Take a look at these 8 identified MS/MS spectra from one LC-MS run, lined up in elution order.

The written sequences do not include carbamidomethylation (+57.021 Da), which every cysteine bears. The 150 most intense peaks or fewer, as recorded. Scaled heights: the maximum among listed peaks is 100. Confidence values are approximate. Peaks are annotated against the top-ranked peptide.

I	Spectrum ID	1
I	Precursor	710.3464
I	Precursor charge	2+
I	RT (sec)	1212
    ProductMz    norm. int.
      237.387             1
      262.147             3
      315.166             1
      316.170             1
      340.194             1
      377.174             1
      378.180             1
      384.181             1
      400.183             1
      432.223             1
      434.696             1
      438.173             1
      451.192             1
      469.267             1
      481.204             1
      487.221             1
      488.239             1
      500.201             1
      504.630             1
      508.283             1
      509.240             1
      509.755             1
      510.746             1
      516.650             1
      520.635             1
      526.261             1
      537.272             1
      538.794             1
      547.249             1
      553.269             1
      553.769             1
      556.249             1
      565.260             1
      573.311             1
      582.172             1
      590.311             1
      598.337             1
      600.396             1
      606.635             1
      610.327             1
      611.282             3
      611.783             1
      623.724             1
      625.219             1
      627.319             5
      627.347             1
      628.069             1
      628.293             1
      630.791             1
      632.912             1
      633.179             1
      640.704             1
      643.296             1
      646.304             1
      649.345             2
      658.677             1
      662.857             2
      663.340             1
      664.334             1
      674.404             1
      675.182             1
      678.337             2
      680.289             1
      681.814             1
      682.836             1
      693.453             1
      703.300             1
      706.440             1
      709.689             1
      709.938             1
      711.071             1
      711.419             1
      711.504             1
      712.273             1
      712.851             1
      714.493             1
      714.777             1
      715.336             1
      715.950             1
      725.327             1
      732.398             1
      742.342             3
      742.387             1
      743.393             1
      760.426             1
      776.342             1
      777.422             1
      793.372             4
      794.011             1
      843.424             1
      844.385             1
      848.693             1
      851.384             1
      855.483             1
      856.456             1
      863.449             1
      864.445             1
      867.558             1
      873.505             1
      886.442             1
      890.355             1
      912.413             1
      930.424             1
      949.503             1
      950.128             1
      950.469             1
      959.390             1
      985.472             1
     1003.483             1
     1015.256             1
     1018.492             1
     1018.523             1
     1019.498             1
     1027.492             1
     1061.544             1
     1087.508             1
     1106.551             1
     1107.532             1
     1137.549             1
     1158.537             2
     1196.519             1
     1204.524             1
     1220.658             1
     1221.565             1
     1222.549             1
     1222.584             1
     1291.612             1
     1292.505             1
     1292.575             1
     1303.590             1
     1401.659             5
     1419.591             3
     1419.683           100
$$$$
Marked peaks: 262.147 y(2) +SR, 377.174 y(3) +D, 627.319 y(5) +HI, 742.342 y(6) +D, 1018.492 y(8) +YI, 509.755 y(8)++, 553.269 y(9)++ +S, 646.304 y(11)++ +AD, 315.166 b(3) +KAD, 565.260 b(5) +SY, 678.337 b(6) +I, 793.372 b(7) +D, 930.424 b(8) +H, 1158.537 b(10) +ID, 725.327 y(6)-NH3, 1087.508 y(9)-H2O, 384.181 b(4)-H2O, 547.249 b(5)-H2O, 776.342 b(7)-NH3, 912.413 b(8)-H2O, 1419.683 precursor, 316.170 b(3) isotope, 553.769 y(9)++ isotope
Suggested sequence: KADSYIDHIDSR
Confidence in the match: fairly confident

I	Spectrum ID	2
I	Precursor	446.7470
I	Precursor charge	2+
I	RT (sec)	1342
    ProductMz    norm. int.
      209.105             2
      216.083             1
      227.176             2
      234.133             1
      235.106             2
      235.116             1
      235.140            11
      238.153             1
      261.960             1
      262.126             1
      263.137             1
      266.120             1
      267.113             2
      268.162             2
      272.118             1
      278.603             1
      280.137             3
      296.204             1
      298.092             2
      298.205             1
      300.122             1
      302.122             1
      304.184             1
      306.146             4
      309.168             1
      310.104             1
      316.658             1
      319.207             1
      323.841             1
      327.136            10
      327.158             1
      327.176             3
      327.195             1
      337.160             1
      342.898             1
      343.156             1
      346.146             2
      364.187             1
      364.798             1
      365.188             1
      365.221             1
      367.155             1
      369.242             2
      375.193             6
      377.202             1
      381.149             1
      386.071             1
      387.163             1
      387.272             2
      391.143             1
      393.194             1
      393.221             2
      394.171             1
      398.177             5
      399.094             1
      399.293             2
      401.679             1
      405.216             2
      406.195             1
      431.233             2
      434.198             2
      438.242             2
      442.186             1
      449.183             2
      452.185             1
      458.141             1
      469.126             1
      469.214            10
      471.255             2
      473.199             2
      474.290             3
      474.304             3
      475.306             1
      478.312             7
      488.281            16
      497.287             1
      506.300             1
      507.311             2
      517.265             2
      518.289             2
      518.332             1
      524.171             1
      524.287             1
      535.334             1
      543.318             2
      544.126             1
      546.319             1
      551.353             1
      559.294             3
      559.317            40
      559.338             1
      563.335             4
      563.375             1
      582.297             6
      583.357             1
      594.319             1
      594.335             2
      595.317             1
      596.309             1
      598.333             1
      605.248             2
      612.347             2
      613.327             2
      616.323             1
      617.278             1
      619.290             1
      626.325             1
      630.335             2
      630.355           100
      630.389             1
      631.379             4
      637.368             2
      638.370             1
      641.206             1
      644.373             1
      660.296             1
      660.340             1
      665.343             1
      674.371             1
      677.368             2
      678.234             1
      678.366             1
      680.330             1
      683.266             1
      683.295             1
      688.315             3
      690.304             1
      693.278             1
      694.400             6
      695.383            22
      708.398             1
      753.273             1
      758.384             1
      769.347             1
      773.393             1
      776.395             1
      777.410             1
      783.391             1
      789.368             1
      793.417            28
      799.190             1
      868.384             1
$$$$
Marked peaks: 375.193 y(3) +AER, 488.281 y(4) +L, 559.317 y(5) +A, 630.355 y(6) +A, 793.417 y(7) +Y, 263.137 b(2) +VY, 471.255 y(4)-NH3, 612.347 y(6)-H2O, 613.327 y(6)-NH3, 776.395 y(7)-NH3, 235.140 a(2), 235.106 int. YA, 306.146 int. YAA
Suggested sequence: VYAALAER
Confidence in the match: confident

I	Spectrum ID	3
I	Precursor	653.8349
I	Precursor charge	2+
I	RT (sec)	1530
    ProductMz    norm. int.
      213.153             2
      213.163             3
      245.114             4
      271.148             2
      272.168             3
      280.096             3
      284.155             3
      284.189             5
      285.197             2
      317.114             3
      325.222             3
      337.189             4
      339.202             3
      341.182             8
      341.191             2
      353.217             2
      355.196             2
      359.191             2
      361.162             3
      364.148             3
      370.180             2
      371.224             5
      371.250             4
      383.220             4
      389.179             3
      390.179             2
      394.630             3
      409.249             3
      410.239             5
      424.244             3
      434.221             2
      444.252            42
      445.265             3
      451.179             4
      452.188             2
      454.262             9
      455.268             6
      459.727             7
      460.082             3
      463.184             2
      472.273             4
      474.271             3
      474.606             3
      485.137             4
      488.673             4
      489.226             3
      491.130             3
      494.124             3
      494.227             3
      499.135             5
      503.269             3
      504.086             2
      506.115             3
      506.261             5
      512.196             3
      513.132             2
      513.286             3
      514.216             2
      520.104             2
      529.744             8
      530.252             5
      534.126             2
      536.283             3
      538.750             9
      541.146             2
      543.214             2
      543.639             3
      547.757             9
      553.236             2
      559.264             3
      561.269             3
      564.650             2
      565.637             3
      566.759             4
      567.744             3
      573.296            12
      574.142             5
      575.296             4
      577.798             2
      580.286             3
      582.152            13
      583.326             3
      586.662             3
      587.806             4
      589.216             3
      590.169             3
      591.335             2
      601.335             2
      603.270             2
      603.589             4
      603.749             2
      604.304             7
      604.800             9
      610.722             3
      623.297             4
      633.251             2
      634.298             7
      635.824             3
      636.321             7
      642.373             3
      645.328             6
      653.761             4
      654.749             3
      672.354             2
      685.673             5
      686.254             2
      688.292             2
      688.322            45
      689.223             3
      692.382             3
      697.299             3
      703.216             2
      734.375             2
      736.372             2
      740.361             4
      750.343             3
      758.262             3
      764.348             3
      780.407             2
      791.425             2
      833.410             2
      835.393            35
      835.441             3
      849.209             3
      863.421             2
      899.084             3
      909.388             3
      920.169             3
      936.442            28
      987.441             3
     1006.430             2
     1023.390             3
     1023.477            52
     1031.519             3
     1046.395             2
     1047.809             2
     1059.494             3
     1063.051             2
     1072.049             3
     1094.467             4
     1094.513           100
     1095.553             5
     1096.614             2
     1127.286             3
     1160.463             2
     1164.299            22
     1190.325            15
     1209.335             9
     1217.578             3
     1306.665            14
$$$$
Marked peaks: 444.252 y(4), 573.296 y(5) +E, 688.322 y(6) +D, 835.393 y(7) +F, 936.442 y(8) +T, 1023.477 y(9) +S, 1094.513 y(10) +A, 547.757 y(10)++, 604.304 y(11)++ +I, 213.163 b(2) +VI, 371.224 b(4) +AS, 472.273 b(5) +T, 734.375 b(7) +FD, 863.421 b(8) +E, 1031.519 b(10) +PA, 459.727 y(8)-H2O++, 1006.430 y(9)-NH3, 538.750 y(10)-H2O++, 353.217 b(4)-H2O, 454.262 b(5)-H2O, 601.335 b(6)-H2O, 645.328 precursor-NH3++, 1306.665 precursor, 364.148 int. TFD, 451.179 int. STFD
Suggested sequence: VIASTFDEPATR
Confidence in the match: confident

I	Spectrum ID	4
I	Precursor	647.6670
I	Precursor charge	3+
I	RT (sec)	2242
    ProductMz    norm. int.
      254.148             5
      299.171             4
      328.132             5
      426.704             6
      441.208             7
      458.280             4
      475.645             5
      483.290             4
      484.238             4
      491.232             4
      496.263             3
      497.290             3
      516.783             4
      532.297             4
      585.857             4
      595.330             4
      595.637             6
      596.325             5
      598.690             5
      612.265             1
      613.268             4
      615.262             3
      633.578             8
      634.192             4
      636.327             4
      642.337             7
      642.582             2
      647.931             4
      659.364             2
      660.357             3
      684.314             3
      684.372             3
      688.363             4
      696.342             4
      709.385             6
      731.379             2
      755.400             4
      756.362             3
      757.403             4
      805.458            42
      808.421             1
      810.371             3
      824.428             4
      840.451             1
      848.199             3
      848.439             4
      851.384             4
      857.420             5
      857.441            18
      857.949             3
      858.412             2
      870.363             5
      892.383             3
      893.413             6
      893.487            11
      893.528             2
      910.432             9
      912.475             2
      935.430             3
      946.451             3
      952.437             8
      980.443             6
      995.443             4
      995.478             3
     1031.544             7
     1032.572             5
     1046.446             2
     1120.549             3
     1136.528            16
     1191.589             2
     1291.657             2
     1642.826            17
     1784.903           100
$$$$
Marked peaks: 496.263 y(4), 595.330 y(5) +V, 805.458 y(7) +PL, 1031.544 y(9) +PE, 757.403 y(13)++, 1642.826 y(14) +E, 857.441 y(15)++ +A, 1784.903 y(16) +A, 595.637 y(16)+++, 299.171 b(4), 910.432 b(9), 1136.528 b(11) +PE, 848.439 y(15)-H2O++, 893.413 b(9)-NH3, 857.949 y(15)++ isotope
Suggested sequence: GVAAERPNDPEPLVFMAK
Confidence in the match: fairly confident

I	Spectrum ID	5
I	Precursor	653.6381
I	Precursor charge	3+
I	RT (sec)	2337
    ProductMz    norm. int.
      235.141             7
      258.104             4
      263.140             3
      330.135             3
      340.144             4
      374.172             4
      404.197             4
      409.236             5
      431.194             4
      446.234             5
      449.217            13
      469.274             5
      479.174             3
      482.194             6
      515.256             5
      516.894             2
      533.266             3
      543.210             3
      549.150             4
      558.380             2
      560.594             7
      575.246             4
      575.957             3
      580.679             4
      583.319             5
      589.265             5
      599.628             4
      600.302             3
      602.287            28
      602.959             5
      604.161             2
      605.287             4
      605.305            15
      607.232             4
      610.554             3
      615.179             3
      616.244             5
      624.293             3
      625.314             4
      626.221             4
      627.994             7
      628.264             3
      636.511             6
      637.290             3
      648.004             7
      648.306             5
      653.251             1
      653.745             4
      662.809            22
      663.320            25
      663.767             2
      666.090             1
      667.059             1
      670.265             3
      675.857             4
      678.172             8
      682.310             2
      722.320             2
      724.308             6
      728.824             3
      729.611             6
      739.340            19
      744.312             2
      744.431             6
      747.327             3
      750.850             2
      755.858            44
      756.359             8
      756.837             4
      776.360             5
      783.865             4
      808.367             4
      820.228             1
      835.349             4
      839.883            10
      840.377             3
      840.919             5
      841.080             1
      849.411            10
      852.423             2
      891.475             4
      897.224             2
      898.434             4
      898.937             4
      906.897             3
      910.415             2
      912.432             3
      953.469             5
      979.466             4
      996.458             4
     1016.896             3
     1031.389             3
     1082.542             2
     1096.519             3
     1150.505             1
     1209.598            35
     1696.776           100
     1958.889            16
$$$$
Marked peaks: 515.256 y(5), 602.287 y(6) +S, 739.340 y(7) +H, 852.423 y(8) +L, 953.469 y(9) +T, 1209.598 y(12) +GAQ, 605.305 y(12)++, 662.809 y(13)++ +D, 755.858 y(14)++ +W, 1696.776 y(15) +W, 898.434 y(16)++ +V, 263.140 b(2) +YV, 449.217 b(3) +W, 330.135 y(3)-NH3, 722.320 y(7)-NH3, 747.327 y(14)-NH3++, 839.883 y(15)-H2O++, 235.141 a(2), 756.359 y(14)++ isotope, 898.937 y(16)++ isotope
Suggested sequence: YVWWDGAQTLHSPADGR
Confidence in the match: confident

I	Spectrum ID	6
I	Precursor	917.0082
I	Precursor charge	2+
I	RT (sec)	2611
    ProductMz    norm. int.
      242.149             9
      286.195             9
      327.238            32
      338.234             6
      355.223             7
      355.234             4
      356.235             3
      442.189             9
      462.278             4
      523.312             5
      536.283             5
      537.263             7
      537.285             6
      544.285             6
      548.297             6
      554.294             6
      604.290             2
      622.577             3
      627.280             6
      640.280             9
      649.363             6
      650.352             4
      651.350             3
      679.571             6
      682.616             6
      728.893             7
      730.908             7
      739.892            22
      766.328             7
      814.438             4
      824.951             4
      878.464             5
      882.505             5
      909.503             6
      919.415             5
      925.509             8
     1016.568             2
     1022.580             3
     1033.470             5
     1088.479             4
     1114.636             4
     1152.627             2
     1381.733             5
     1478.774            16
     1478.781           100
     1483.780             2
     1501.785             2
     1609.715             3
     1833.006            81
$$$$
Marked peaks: 548.297 y(6), 649.363 y(7) +T, 925.509 y(9) +IY, 1152.627 y(11) +NI, 1381.733 y(14) +AGT, 1478.781 y(15) +P, 739.892 y(15)++, 824.951 y(17)++ +GI, 242.149 b(3) +ALG, 355.234 b(4) +I, 327.238 a(4), 1833.006 precursor, 554.294 int. PAGTNI
Suggested sequence: ALGIPAGTNIIYTSSVAGK
Confidence in the match: fairly confident

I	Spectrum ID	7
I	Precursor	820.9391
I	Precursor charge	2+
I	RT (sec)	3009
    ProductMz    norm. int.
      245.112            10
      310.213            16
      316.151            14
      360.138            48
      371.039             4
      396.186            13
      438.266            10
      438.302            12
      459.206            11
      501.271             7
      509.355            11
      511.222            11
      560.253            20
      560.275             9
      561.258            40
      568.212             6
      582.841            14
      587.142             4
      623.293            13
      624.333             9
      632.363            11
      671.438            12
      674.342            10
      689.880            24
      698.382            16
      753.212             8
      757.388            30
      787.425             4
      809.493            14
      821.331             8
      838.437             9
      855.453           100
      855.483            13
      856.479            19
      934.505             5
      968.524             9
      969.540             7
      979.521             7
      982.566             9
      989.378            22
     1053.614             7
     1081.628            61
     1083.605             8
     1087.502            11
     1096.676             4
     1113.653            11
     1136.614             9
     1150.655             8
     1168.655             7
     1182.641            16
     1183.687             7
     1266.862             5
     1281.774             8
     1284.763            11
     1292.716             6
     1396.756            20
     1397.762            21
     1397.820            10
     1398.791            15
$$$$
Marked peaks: 245.112 y(2) +PE, 360.138 y(3) +D, 459.206 y(4) +V, 560.253 y(5) +T, 855.453 b(8), 1081.628 b(10) +LI, 1396.756 b(13) +TVD, 632.363 b(12)-H2O++, 689.880 b(13)-H2O++, 316.151 int. TVD, 1397.762 b(13) isotope
Suggested sequence: DADKLNVVLITVDPE
Confidence in the match: fairly confident

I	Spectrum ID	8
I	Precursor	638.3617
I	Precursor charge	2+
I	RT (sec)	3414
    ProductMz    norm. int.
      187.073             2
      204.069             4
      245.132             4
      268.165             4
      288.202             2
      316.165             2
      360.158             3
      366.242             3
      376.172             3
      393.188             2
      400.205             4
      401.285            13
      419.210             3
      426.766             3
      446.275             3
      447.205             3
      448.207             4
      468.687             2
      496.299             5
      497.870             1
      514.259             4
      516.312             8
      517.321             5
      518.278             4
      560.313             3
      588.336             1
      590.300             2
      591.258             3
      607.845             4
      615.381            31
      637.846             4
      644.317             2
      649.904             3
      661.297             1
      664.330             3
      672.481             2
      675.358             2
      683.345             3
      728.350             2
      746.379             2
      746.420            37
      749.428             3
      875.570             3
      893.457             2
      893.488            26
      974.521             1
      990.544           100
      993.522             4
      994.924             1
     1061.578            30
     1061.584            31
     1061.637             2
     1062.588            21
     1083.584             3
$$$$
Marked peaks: 288.202 y(2) +LR, 401.285 y(3) +L, 516.312 y(4) +D, 615.381 y(5) +V, 746.420 y(6) +M, 893.488 y(7) +F, 990.544 y(8) +P, 1061.584 y(9) +A, 268.165 b(3)-H2O, 1083.584 b(10)-H2O, 316.165 int. APF, 447.205 int. APFM, 1062.588 y(9) isotope
Suggested sequence: TIAPFMVDLLR
Confidence in the match: confident

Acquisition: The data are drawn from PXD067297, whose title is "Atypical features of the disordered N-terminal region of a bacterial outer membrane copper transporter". Sample species: Caulobacter vibrioides NA1000. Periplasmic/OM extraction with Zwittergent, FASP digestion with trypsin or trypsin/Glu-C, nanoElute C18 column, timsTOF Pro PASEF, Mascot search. Sample details: strain: NA1000; medium: PYE. Enzymatic digestion was performed using trypsin. The mass spectrometer used for acquisition was timsTOF Pro.